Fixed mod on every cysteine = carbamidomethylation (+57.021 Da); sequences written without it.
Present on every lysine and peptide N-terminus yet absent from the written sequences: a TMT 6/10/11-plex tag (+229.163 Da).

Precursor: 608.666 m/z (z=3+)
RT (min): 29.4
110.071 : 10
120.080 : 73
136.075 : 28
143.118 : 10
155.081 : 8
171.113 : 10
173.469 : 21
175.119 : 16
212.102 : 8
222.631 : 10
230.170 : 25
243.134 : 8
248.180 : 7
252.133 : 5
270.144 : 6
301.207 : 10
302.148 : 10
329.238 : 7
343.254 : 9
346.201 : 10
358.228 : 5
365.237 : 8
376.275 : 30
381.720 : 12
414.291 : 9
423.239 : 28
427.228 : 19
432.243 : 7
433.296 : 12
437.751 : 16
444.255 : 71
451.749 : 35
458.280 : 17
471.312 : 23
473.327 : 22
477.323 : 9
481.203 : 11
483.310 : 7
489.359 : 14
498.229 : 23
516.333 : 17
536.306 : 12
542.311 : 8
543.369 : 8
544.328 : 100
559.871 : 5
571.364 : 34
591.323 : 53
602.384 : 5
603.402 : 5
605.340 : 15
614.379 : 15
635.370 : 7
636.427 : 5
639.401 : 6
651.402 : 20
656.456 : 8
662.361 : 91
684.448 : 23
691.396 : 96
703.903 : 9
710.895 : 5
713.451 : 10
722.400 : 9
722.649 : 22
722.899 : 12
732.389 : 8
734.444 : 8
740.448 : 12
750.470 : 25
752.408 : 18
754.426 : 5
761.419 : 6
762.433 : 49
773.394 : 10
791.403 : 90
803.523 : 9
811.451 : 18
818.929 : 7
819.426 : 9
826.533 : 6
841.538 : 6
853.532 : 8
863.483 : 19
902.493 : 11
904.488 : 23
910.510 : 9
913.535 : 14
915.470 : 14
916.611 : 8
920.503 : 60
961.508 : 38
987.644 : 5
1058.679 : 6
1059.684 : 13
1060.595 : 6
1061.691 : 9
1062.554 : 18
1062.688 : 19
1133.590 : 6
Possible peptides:
1. GASVFATGLEAFPATR, 0.99
Theoretical neutral mass: 1822.9780 Da | Matched intensity: 51% | From protein: Peptide N-acetyl-beta-D-glucosaminyl asparaginase amidase A N-terminal domain-containing protein (CTHT_0051300, G0SDC6)
Ion assignments:
y1: 175.12
y4: 444.26
y4++: 222.63
y5: 591.32
y6: 662.36
y7: 791.40
y8: 904.49
y9: 961.51
y10: 1062.55
y11: 1133.59
b2: 358.23
b4: 544.33
b5: 691.40
b6: 762.43
b7: 863.48
b8: 920.50
y4-NH3: 427.23
y7-H2O: 773.39
b8-H2O: 902.49
a4: 516.33
internal GL-CO: 143.12
internal GL: 171.11
internal LE: 243.13
internal PAT-H2O: 252.13
internal PAT: 270.14
immonium F: 120.08
cleaved tag: 230.17

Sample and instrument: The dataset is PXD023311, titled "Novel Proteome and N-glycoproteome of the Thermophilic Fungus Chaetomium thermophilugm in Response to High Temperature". The sample comes from Thermochaetoides thermophila. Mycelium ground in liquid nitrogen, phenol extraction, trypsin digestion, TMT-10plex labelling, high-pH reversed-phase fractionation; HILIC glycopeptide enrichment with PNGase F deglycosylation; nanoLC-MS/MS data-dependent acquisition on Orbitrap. The sample: strain: CGMCC 3.17990; material: mycelium; medium: CCM medium; time: 3 days growth; temperature: 30, 50 and 55 °C mixed in one TMT set; fraction: 18. The protein sample was treated with trypsin for digestion. Setup: Q Exactive Plus, HCD.